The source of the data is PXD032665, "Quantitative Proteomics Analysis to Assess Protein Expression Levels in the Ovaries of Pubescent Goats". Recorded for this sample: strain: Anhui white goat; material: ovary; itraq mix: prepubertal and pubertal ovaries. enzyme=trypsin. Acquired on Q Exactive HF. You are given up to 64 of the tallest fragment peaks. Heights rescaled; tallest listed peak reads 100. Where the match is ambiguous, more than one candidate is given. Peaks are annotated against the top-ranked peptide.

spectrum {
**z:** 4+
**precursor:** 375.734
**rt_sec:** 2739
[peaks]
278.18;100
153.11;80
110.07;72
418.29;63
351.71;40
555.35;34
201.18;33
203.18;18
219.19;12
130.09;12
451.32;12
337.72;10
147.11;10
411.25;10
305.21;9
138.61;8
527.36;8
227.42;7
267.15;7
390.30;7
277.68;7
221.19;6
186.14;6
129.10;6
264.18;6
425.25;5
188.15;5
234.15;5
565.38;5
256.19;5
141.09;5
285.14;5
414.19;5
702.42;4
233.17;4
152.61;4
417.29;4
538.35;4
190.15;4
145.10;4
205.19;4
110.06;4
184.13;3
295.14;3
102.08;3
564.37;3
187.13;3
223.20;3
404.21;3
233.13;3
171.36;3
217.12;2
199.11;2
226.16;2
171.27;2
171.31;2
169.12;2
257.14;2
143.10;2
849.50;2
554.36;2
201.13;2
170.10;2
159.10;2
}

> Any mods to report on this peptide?
Affirmative: an iTRAQ 8-plex tag on the N-terminus and an iTRAQ 8-plex tag on K7.

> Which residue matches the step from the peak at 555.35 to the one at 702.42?
gap=147.07; residue=phenylalanine (F); residue mass=147.07

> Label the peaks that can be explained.
451.32 y1 +K[+304.2054]
226.16 y1(2+)
538.35 y2 +S
418.29 b1 +[+304.2054]-I
555.35 b2 +H
278.18 b2(2+)
702.42 b3 +F
351.71 b3(2+)
425.25 b4(2+) +F
390.30 a1
527.36 a2
267.15 int(FF-CO)
295.14 int(FF)
110.07 imm(H)
305.21 whole tag

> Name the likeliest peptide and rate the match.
{"[+304.2054]-IHFFLSK[+304.2054]": 0.98}